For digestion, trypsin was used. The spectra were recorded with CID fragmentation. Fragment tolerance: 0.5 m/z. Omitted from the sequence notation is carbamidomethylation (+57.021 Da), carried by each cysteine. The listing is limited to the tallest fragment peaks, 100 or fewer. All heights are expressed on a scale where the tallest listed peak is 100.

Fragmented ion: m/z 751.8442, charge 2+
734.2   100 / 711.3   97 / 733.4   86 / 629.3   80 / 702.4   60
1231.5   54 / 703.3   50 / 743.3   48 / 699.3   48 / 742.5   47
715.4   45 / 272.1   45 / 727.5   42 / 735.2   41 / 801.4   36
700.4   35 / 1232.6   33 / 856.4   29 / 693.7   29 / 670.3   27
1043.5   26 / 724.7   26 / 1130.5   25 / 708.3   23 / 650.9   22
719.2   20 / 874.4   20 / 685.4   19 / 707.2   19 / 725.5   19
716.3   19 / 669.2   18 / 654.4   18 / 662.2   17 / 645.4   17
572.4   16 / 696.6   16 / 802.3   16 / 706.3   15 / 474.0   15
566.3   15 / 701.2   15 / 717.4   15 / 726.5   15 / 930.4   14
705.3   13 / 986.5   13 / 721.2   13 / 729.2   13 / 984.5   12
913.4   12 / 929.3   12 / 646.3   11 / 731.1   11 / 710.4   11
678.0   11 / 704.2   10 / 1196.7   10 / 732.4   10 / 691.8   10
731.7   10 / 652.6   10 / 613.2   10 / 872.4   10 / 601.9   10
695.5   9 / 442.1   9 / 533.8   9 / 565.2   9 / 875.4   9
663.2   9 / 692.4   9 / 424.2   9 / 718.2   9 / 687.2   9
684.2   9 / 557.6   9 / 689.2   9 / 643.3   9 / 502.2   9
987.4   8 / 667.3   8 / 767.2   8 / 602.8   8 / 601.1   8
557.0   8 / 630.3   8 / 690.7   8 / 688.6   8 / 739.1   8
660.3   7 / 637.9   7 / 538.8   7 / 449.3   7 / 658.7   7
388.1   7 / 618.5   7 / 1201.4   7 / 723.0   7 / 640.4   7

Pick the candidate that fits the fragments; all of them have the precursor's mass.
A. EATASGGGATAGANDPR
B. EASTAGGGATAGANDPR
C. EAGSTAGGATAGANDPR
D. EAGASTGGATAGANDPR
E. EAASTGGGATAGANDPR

A. The number of matched b and y ions is 16 for A, 14 for B, 12 for C, 12 for D and 13 for E.

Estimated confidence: 99%
Ions assigned:
272.1	y2 +PR
572.4	y5 +AND
629.3	y6 +G
700.4	y7 +A
801.4	y8 +T
872.4	y9 +A
929.3	y10 +G
986.5	y11 +G
1043.5	y12 +G
1130.5	y13 +S
1201.4	y14 +A
702.4	b9
874.4	b11 +TA
1231.5	b15
557.0	y13-H2O 2+
613.2	b8-H2O
684.2	b9-H2O
856.4	b11-H2O
913.4	b12-H2O
984.5	b13-H2O
743.3	precursor-H2O 2+
630.3	y6 13C
701.2	y7 13C
802.3	y8 13C
875.4	b11 13C
987.4	y11 13C
1232.6	b15 13C